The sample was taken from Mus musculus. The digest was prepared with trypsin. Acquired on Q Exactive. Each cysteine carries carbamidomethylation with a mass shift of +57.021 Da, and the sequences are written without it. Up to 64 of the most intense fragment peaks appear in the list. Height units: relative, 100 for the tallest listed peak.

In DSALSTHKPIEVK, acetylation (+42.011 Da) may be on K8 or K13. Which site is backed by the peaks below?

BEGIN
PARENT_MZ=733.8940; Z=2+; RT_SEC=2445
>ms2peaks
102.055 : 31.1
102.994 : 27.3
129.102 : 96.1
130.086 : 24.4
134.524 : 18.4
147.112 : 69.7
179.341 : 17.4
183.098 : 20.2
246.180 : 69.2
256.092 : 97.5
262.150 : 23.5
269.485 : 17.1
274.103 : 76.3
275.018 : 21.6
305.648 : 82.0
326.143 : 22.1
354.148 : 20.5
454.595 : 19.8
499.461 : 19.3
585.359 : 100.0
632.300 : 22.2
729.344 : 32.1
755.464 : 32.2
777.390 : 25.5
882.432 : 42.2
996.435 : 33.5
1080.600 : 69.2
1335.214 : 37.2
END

K8 bears the modification, and the peptide is DSALSTHK[Acetyl]PIEVK. For y1 at 147.112, y2 at 246.180 and y5 at 585.359, K8 gives a match and placement on K13 gives none.

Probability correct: 99%
Fragment ions: 102.055 (immonium E), 129.102 (y1-H2O), 130.086 (y1-NH3), 147.112 (y1), 246.180 (y2), 256.092 (b3-H2O), 274.103 (b3), 326.143 (int(STH)), 585.359 (y5), 755.464 (y6), 882.432 (b8), 1080.600 (y9)